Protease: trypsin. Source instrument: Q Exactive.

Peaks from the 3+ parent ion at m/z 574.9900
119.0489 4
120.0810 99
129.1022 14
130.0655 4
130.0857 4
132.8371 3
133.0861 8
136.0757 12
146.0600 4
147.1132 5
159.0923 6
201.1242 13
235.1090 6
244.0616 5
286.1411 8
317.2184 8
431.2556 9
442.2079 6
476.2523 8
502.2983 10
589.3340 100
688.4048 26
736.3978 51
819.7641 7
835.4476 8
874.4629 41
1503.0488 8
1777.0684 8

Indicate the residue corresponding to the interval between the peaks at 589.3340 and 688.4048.
The spacing of 99.0708 matches valine (V), whose residue mass is 99.0684.

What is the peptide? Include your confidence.
- KFAEIVADIFSANGIK (0.90)

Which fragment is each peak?
ion	m/z
y1	147.1132
y3	317.2184
y4	431.2556
y5	502.2983
y7	736.3978
b4	476.2523
b5	589.3340
b6	688.4048
b8	874.4629
y1-H2O	129.1022
y1-NH3	130.0857
int(FS)	235.1090
int(VAD)	286.1411
immonium F	120.0810